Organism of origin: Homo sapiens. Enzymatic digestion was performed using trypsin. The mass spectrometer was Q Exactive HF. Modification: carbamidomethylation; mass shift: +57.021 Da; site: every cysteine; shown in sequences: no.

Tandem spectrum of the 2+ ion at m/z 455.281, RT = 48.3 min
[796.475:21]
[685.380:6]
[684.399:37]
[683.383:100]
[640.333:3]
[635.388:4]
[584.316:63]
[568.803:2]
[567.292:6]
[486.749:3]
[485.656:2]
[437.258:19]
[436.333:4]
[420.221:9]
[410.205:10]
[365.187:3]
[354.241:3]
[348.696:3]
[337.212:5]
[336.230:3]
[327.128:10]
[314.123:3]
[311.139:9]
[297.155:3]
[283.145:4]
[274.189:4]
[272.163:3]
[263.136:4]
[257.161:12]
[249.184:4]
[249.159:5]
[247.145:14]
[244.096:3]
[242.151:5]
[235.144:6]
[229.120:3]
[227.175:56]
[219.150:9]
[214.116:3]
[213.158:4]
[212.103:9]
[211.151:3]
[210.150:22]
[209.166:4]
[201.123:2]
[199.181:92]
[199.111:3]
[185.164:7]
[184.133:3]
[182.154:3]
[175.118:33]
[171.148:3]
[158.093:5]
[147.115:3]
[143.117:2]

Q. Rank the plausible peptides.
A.
1. LLVFYVR [very strong, 99%]

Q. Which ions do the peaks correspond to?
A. y1 at 175.12, y2 at 274.19, y3 at 437.26, y4 at 584.32, y5 at 683.38, y6 at 796.48, b2 at 227.18, y1-17 at 158.09, y2-17 at 257.16, y3-17 at 420.22, y4-17 at 567.29, b2-18 at 209.17, a2 at 199.18, int(LV-28) at 185.16, int(LV) at 213.16, int(VF-28) at 219.15, int(YV-28) at 235.14, int(VF) at 247.15, int(YV) at 263.14, int(FY-28) at 283.15, int(FY) at 311.14, int(VFY) at 410.21

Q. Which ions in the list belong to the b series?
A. b2.

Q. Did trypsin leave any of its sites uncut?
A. None present.

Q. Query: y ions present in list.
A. y1, y2, y3, y4, y5 and y6.

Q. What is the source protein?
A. C3 and PZP-like alpha-2-macroglobulin domain-containing protein 8 (CPAMD8, Q8IZJ3), residues 559 to 565.